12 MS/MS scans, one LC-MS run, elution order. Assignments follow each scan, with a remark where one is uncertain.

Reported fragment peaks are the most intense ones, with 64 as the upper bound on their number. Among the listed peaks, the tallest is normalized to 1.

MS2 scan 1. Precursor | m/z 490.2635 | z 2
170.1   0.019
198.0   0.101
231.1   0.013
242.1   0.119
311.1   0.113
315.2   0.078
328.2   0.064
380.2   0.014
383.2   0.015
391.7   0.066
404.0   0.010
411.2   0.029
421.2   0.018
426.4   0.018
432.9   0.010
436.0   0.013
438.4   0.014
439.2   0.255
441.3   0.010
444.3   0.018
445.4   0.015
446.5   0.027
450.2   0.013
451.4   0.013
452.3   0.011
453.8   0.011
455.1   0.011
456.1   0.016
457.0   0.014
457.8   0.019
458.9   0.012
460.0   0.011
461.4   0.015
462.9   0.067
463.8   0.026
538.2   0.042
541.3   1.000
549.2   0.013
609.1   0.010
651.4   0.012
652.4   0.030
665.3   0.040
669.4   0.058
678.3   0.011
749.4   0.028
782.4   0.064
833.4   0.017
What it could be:
- S[Dehydrated]QLQPEPAK (85%)
Error: -1.0 ppm; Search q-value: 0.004
Fragment annotation: b2 = 198.0, b3 = 311.1, y3 = 315.2, y7^2+ = 391.7, a4 = 411.2, b4 = 439.2, y5 = 541.3, y6-NH3 = 652.4, b6 = 665.3, y6 = 669.4, y7 = 782.4

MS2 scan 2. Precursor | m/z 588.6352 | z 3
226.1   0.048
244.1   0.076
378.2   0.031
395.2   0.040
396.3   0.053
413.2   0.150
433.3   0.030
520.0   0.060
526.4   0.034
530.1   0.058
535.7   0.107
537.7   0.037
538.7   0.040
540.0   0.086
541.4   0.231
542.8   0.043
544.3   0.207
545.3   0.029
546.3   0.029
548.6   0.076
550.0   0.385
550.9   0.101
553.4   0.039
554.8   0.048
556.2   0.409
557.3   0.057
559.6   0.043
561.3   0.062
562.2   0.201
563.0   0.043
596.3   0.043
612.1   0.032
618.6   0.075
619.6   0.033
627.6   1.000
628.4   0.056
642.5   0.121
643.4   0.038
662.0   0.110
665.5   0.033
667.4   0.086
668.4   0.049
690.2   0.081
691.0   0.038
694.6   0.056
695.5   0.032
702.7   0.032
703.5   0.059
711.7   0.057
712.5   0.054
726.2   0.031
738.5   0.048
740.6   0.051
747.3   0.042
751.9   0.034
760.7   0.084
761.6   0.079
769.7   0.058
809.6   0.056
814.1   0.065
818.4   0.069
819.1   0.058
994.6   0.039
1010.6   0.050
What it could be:
- KNTS[Phospho]PPSSDKTIIAPK (85%)
Error: -1.6 ppm
Fragment annotation: y2 = 244.1, b4-H3PO4 = 413.2, b15^3+ or y15-H2O^3+ = 540.0, y5 = 541.4, precursor-H3PO4^3+ = 556.2, b10^2+ = 562.2, y12^2+ = 627.6, y6 = 642.5, y6 13C = 643.4, y13-H3PO4^2+ = 662.0, b15-H3PO4^2+ or b14^2+ = 760.7, y15^2+ = 818.4

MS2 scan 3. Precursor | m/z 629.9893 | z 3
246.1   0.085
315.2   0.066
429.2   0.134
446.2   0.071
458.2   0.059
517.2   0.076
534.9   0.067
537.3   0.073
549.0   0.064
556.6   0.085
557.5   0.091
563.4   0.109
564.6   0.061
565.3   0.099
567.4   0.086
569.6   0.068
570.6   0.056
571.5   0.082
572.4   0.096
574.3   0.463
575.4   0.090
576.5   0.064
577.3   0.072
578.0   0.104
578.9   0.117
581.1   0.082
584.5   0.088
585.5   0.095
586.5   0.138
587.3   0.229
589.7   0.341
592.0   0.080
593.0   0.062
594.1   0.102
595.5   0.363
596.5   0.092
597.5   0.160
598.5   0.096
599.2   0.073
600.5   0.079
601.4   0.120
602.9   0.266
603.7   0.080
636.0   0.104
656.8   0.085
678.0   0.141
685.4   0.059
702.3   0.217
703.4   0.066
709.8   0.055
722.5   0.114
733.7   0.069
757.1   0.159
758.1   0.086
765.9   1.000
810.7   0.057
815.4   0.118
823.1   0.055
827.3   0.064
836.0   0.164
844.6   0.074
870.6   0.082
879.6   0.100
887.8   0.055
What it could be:
- LSRSNEKEQ[Deamidated]LQGLNDR (50%)
- LSRSN[Deamidated]EKEQLQGLNDR (25%)
- LSRSNEKEQLQ[Deamidated]GLNDR (10%)
Too few site-determining ions to place the modification firmly.
Fragment annotation, assuming the first: y4 = 517.2, y5 = 574.3, y5 13C = 575.4, b10^2+ = 594.1, y10^2+ = 601.4, y6 = 702.3, y6 13C = 703.4, y13^2+ = 765.9, y7 or b7 = 815.4, y14^2+ = 844.6

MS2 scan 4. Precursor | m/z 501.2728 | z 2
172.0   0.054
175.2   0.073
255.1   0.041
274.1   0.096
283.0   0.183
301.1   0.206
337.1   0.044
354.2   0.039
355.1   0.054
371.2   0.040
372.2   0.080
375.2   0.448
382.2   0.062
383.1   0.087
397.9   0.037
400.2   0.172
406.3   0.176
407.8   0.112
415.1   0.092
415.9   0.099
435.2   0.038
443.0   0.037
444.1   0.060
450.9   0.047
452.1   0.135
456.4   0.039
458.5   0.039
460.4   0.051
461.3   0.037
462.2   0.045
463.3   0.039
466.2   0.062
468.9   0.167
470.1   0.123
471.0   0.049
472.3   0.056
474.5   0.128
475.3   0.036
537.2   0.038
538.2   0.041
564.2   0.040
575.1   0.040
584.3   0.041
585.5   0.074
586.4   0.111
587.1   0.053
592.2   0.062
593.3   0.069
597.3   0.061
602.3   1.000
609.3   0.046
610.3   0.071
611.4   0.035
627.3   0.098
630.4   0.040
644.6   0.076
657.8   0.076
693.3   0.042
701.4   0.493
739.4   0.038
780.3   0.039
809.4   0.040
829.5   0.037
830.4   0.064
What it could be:
- N[Deamidated]GQVNLTVR (90%)
- NGQ[Deamidated]VNLTVR (10%)
Too few site-determining ions to place the modification firmly.
Error: +0.9 ppm; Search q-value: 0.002
Fragment annotation, assuming the first: y1 = 175.2, y2 = 274.1, b3-H2O = 283.0, b3 = 301.1, a4 = 372.2, y3 = 375.2, b4-H2O = 382.2, b4-NH3 = 383.1, b4 = 400.2, y7-H2O^2+ = 406.3, y7^2+ = 415.1, y5-H2O = 584.3, y5 = 602.3, b6-H2O = 609.3, b6-NH3 = 610.3, b6-NH3 13C = 611.4, b6 = 627.3, y6 = 701.4, b8-H2O = 809.4, y7 = 829.5

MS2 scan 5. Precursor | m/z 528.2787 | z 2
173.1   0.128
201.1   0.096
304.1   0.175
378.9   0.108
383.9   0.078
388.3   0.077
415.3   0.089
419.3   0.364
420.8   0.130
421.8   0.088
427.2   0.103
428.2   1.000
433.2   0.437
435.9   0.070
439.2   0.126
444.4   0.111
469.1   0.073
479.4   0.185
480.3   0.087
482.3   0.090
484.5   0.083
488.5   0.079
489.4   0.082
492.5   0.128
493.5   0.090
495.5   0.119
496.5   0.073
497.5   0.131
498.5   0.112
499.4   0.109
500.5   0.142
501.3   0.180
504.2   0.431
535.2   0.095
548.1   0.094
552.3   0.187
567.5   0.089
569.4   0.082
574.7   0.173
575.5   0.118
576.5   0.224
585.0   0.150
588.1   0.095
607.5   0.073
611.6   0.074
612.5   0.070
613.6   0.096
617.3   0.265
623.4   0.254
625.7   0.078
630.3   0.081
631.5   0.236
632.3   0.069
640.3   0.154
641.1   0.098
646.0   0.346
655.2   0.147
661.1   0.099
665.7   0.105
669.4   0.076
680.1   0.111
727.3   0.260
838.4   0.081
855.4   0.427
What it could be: no confident match

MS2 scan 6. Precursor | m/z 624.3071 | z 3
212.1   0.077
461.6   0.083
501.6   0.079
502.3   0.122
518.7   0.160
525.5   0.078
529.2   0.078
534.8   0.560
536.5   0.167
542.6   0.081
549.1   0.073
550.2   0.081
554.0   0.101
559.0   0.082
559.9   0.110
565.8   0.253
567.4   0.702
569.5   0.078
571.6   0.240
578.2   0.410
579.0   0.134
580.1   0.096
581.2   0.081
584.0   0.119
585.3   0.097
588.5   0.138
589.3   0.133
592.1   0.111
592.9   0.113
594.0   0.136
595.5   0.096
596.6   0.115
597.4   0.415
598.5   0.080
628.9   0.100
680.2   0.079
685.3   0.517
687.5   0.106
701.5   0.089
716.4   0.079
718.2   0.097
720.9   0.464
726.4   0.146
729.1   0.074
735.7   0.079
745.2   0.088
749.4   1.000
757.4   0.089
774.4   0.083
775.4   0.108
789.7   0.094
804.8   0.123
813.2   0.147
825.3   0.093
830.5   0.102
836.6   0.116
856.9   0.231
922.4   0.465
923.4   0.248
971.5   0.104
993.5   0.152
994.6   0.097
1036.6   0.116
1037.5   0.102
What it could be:
- SASQGALTSPPVSFN[Deamidated]NHR (50%)
- SASQGALTSPPVSFNN[Deamidated]HR (35%)
Too few site-determining ions to place the modification firmly.
Fragment annotation, assuming the first: b6 = 502.3, y9^2+ = 534.8, b12^2+ = 549.1, y10-H2O^2+ = 569.5, y10^2+ = 578.2, y17^3+ = 595.5, b7-H2O = 597.4, b7-H2O 13C = 598.5, y11^2+ = 628.9, y12^2+ = 685.3, b8 = 716.4, y13^2+ = 720.9, y14^2+ = 749.4, y6-H2O = 757.4, y6 = 775.4, y16^2+ = 856.9, y8 = 971.5

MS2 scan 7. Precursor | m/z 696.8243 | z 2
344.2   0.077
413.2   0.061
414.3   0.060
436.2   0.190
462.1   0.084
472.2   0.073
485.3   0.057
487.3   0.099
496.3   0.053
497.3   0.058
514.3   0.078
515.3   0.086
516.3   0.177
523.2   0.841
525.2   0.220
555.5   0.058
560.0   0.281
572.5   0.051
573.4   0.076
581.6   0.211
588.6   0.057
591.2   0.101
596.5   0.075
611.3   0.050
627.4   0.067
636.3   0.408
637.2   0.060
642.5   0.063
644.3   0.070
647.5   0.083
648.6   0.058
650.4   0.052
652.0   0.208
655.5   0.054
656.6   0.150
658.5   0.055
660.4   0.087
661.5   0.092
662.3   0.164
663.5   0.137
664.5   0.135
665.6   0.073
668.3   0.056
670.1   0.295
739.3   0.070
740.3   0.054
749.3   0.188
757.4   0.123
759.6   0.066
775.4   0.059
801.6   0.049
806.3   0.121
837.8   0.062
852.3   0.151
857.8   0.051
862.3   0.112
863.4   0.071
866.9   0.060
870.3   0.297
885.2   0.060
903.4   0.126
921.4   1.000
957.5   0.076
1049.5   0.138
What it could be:
- DDLQN[Deamidated]GLLSTC[Carbamidomethyl]R (99%)
Error: -0.8 ppm; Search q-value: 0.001
Fragment annotation: b3 = 344.2, y3 = 436.2, b4 = 472.2, y4 = 523.2, y9^2+ = 525.2, y5 = 636.3, y5 13C = 637.2, b6 = 644.3, b7-H2O = 739.3, y6 = 749.3, b7 = 757.4, y7 = 806.3, b8 = 870.3, y8-H2O = 903.4, y8 = 921.4, b9 = 957.5, y9 = 1049.5

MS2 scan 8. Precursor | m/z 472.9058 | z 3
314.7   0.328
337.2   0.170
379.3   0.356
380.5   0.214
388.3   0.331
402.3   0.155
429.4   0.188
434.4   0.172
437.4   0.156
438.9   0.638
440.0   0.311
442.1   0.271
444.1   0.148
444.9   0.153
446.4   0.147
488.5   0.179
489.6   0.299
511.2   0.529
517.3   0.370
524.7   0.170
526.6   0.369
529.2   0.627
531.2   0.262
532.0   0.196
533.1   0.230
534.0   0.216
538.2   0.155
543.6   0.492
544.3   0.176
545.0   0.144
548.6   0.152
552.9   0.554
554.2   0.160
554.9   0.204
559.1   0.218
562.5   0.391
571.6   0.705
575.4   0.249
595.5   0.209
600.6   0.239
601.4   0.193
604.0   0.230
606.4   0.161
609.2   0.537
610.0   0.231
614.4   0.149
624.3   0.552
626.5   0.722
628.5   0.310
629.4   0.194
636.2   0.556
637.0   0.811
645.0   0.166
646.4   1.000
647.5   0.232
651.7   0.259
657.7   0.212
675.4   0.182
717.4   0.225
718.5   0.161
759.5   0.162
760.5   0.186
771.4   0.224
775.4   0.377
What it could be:
- [Formyl]-HFESLEEELKK (90%)
Error: +1.6 ppm; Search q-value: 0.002
Fragment annotation: y3 = 388.3, b3 = 442.1, y7^2+ = 444.9, y8^2+ = 488.5, b4-H2O = 511.2, y4 = 517.3, b4 = 529.2, y9^2+ = 552.9, b9^2+ = 571.6, y10^2+ = 626.5, b10^2+ = 636.2, y5 = 646.4, y5 13C = 647.5, b6 = 771.4, y6 = 775.4

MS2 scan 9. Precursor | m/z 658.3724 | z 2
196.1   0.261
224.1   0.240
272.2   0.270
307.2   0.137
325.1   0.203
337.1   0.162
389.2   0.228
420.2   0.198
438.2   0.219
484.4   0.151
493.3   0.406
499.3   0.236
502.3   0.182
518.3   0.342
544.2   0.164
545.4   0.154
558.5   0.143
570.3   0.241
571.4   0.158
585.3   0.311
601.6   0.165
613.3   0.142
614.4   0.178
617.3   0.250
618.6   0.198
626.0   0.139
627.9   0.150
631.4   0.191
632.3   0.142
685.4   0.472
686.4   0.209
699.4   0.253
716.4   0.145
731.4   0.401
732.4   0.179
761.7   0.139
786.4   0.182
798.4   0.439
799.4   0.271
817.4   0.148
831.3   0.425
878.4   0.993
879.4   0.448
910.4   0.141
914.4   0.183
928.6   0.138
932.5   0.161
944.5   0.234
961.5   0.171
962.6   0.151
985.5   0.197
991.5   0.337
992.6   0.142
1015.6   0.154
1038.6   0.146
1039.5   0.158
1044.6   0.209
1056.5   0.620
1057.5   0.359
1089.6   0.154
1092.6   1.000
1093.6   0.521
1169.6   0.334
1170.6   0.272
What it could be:
- QLT[Dehydrated]IFNSQAAIK (65%)
Fragment annotation: b2-H2O = 224.1, b3-H2O = 307.2, b3 = 325.1, b4-H2O = 420.2, b4 = 438.2, b5 = 585.3, y6 = 617.3, b6 = 699.4, y7 = 731.4, y7 13C = 732.4, b7 = 786.4, y8 = 878.4, y8 13C = 879.4, b8 = 914.4, b9 = 985.5, y9 = 991.5, y9 13C = 992.6, b10-NH3 = 1039.5, b10 = 1056.5, b10 13C = 1057.5, b11 = 1169.6

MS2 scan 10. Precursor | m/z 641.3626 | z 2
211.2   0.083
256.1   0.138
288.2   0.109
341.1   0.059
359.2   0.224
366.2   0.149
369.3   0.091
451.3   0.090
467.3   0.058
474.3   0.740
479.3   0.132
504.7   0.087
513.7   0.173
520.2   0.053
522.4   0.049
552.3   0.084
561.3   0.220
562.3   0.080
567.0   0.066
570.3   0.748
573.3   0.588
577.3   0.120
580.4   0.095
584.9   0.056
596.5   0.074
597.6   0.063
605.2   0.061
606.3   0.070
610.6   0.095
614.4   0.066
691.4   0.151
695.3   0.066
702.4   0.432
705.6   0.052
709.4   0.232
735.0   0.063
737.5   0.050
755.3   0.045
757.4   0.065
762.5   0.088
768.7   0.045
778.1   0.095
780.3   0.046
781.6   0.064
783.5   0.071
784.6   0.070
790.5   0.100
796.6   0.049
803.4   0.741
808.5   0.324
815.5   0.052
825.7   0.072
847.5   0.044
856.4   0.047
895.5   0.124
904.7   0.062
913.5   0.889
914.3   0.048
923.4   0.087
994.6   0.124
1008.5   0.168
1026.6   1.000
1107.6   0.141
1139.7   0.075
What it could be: unidentified

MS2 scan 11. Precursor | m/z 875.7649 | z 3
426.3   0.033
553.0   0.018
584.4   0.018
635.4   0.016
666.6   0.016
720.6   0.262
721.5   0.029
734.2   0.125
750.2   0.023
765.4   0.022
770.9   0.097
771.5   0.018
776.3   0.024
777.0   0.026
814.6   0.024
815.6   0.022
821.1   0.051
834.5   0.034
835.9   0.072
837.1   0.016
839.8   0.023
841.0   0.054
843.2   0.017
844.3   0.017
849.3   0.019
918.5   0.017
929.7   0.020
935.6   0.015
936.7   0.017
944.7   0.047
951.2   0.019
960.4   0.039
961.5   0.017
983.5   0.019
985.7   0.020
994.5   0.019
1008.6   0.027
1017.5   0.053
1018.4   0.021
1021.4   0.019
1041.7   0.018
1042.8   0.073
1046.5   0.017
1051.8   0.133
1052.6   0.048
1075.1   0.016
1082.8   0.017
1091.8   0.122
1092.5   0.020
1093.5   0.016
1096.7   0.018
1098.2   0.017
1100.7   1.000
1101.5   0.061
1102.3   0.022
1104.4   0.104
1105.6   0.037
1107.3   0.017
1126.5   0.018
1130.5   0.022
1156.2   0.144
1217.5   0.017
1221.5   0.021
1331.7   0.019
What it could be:
- ALIQPSQC[Carbamidomethyl]SPLVNISGPLDHSS[Phospho]PK (80%)
- ALIQPSQC[Carbamidomethyl]SPLVNISGPLDHS[Phospho]SPK (20%)
Too few site-determining ions to place the modification firmly.
Fragment annotation, assuming the first: b4 = 426.3, b7-H2O = 720.6, b7-H2O 13C = 721.5, y20^3+ = 734.2, y6 = 750.2, y7-H3PO4 = 765.4, y21-H2O^3+ = 770.9, y22^3+ = 814.6, y15^2+ = 821.1, b18-H2O^2+ = 929.7, y17^2+ = 944.7, y8 = 960.4, y8 13C = 961.5, y18^2+ = 1008.6, y9 = 1017.5, y9 13C = 1018.4, y19^2+ or y20-H3PO4^2+ = 1051.8, y20-H2O^2+ = 1091.8, y20^2+ = 1100.7, y10 = 1104.4, y10 13C = 1105.6

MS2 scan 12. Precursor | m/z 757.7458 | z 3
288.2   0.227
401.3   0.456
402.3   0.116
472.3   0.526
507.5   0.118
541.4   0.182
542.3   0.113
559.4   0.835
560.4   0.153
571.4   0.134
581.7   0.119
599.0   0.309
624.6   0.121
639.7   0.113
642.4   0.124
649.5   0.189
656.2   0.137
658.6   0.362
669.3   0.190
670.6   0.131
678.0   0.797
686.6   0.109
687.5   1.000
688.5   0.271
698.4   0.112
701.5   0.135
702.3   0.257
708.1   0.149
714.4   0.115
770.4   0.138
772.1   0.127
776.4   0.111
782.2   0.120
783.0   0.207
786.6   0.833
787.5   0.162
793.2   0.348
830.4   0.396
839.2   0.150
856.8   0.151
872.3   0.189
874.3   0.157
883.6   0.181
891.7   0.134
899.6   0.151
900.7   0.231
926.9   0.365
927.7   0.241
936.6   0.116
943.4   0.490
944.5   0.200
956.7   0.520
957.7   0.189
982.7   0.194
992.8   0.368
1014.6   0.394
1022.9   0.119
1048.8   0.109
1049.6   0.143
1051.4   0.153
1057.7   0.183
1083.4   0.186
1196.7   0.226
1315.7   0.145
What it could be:
- ME[Dehydrated]AMEKQIASLTGLVQSALLR (40%)
- MEAME[Dehydrated]KQIASLTGLVQSALLR (35%)
Too few site-determining ions to place the modification firmly.
Fragment annotation, assuming the first: y2 = 288.2, y3 = 401.3, y3 13C = 402.3, y4 = 472.3, y5-H2O = 541.4, y5 = 559.4, y5 13C = 560.4, b11-H2O^2+ = 599.0, b12-H2O^2+ = 649.5, b12^2+ = 658.6, b13-H2O^2+ = 678.0, y6 = 687.5, y6 13C = 688.5, b6 = 702.3, y20^3+ = 714.4, y7 = 786.6, y7 13C = 787.5, b15^2+ = 793.2, b7 = 830.4, b16^2+ = 856.8, b17-H2O^2+ = 891.7, y8 = 899.6, b17^2+ = 900.7, b8 = 943.4, b8 13C = 944.5, y9 = 956.7, y9 13C = 957.7, b19^2+ = 992.8, b9 = 1014.6, y10 = 1057.7, b12 = 1315.7

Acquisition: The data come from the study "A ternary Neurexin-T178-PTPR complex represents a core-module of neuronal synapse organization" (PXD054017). The study's record names Mus musculus and Rattus norvegicus. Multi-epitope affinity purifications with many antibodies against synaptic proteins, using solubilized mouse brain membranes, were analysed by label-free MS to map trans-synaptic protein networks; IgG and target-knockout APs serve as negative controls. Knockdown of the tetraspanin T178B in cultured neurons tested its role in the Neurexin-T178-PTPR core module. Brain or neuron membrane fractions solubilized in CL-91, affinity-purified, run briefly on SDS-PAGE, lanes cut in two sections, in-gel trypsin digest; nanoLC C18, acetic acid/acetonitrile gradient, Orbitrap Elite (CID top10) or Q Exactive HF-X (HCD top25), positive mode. Sample details: material: brain membrane fraction; treatment: affinity purification with anti-TAFA1; method: Orbitrap Elite, CID top10. The digesting enzyme was trypsin. Fragmentation by CID. Fragment m/z values are accurate only to about 0.5.